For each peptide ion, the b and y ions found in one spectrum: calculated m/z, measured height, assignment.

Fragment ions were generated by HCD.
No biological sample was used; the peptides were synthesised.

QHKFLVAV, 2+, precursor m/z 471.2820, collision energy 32
118.086 / 65 = y_1
189.123 / 100 = y_2
266.125 / 16 = b_2
288.192 / 3 = y_3
327.690 / 2 = b_5^2
394.220 / 3 = b_3
407.253 / 3 = y_7^2
412.742 / 14 = b_7^2
541.288 / 9 = b_4
654.372 / 14 = b_5
676.439 / 8 = y_6
753.441 / 9 = b_6
813.498 / 2 = y_7
824.478 / 4 = b_7

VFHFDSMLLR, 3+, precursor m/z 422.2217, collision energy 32
175.119 / 50 = y_1
201.147 / 3 = y_3^2
288.203 / 63 = y_2
384.203 / 24 = b_3
401.287 / 100 = y_3
509.761 / 15 = y_8^2
531.271 / 4 = b_4
532.328 / 15 = y_4
619.360 / 19 = y_5
646.298 / 9 = b_5
733.330 / 15 = b_6
734.387 / 14 = y_6
881.455 / 32 = y_7

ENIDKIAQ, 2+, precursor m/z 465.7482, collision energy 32
147.076 / 100 = y_1
218.114 / 51 = y_2
244.093 / 40 = b_2
331.198 / 9 = y_3
344.205 / 3 = y_6^2
459.293 / 31 = y_4
574.320 / 100 = y_5
687.404 / 34 = y_6
713.383 / 4 = b_6
784.420 / 8 = b_7
801.446 / 5 = y_7

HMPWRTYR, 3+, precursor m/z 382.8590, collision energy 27
175.119 / 6 = y_1
269.107 / 18 = b_2
338.182 / 2 = y_2
391.209 / 2 = y_5^2
439.230 / 5 = y_3
439.735 / 100 = y_6^2
505.255 / 55 = y_7^2

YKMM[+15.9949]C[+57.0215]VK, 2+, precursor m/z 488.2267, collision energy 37
147.113 / 33 = y_1
246.181 / 16 = y_2
292.166 / 20 = b_2
406.212 / 48 = y_3
406.695 / 41 = y_6^2
423.206 / 8 = b_3
553.247 / 28 = y_4
570.241 / 3 = b_4
684.288 / 100 = y_5
730.272 / 3 = b_5
812.383 / 19 = y_6